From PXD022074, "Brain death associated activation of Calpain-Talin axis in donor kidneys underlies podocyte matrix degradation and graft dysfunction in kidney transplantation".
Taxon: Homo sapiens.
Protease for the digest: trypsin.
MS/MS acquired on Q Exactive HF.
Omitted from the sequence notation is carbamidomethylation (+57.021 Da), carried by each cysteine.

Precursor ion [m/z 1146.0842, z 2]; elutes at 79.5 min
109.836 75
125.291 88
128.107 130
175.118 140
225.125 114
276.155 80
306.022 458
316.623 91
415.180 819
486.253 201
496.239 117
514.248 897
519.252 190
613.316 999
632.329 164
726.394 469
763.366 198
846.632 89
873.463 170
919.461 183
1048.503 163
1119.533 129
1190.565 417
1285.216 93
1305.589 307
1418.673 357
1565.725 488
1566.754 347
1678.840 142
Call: (ac)-ISDGVVLFIDAAEGVMLNTER, very likely
Modified residues: acetylation on the N-terminus; Calculated mass: 2290.1515 Da; Error: +1.0 ppm; Intensity explained: 84%; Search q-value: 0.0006; Protein match: 116 kDa U5 small nuclear ribonucleoprotein component (EFTUD2, Q15029); Protein positions: 221-241; Taxon: Homo sapiens
Matched peaks: 613.316 [b6]; 514.248 [b5]; 415.180 [b4]; 1565.725 [y14]; 726.394 [b7]; 1190.565 [y11]; 1418.673 [y13]; 1305.589 [y12]; 486.253 [a5]; 763.366 [y6]; 519.252 [y4]; 919.461 [y8]; 873.463 [b8]; 632.329 [y5]; 1048.503 [y9]; 1678.840 [y15]; 175.118 [y1]; 128.107 [a1]; 1119.533 [y10]; 496.239 [b5-H2O]; 225.125 [b2-H2O]